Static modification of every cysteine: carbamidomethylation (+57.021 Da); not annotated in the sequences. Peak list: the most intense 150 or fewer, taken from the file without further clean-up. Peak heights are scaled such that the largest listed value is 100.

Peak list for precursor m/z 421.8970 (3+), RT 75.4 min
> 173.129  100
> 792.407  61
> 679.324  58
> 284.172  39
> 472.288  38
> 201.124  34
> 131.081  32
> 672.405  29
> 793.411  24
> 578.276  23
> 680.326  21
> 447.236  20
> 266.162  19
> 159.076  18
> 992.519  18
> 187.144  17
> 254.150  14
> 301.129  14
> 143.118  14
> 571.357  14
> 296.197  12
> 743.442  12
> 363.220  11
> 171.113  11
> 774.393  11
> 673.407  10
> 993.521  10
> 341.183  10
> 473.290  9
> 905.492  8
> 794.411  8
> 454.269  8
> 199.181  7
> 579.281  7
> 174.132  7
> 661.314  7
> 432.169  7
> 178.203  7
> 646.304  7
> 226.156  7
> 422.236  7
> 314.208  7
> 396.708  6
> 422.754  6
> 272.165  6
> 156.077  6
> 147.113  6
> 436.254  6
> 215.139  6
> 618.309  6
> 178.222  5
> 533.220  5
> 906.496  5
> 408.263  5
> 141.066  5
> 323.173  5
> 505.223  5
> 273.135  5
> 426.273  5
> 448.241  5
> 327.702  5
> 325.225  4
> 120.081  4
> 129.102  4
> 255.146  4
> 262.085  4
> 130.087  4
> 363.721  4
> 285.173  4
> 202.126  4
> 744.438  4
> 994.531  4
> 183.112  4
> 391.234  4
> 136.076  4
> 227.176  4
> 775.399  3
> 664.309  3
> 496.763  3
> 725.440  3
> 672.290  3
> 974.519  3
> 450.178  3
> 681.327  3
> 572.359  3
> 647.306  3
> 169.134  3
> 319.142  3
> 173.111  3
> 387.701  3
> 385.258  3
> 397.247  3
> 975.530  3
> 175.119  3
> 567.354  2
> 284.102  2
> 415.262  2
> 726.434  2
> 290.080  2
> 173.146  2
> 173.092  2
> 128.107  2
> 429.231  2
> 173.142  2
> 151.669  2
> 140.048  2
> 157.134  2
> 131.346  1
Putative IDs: {"GTISILTMYHK": 0.99}
Modifications: none | Molecular formula: C57H94N14O16S | Share of listed intensity explained: 69% | Bonds covered: 9 of 10 | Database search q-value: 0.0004 | Order not fixed by the main ion series: G1-T2
Matched peaks: y1-H2O (129.102), y1-NH3 (130.087), a2 (131.081), immonium Y (136.076), b2-H2O (141.066), y1 (147.113), b2 (159.076), int(IS-CO) (173.129), int(IS-CO) M+1 (174.132), int(IS-H2O) (183.112), int(TI-CO) (187.144), int(IL-CO) (199.181), int(IS) (201.124), int(IS) M+1 (202.126), int(TI) (215.139), int(IL) (227.176), b3-H2O (254.150), y2-H2O (266.162), int(YH-CO) (273.135), y2 (284.172), y2 M+1 (285.173), int(ISI-H2O) (296.197), int(YH) (301.129), int(ISI) (314.208), b4-H2O (341.183), y6-H2O^2 (387.701), y6^2 (396.708), int(MYH) (432.169), y3 (447.236), y3 M+1 (448.241), b5-H2O (454.269), y8^2 (496.763), int(TMYH) (533.220), b6-H2O (567.354), y4 (578.276), y4 M+1 (579.281), y5-H2O (661.314), y5 (679.324), y5 M+1 (680.326), y5 M+2 (681.327), y6-H2O (774.393), y6-H2O M+1 (775.399), y6 (792.407), y6 M+1 (793.411), y6 M+2 (794.411), y7 (905.492), y7 M+1 (906.496), y8-H2O (974.519), y8-H2O M+1 (975.530), y8 (992.519), y8 M+1 (993.521), y8 M+2 (994.531)
Probable co-eluting peptide: VATVSLPR/2 at m/z 421.76, with b2 (171.113), y1 (175.119), y3 (385.258), y4 (472.288), y5 (571.357), y6 (672.405), y7 (743.442)

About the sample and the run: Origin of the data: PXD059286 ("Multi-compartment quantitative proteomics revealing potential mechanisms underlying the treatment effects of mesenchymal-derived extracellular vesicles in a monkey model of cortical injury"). Sampled organism(s): Macaca mulatta. Experimental condition: material: depleted plasma; health: cortical injury of primary motor cortex; time: 14 days after injury (before second infusion). Digest: trypsin. Fragmentation by HCD; spectra measured on Orbitrap Fusion Lumos.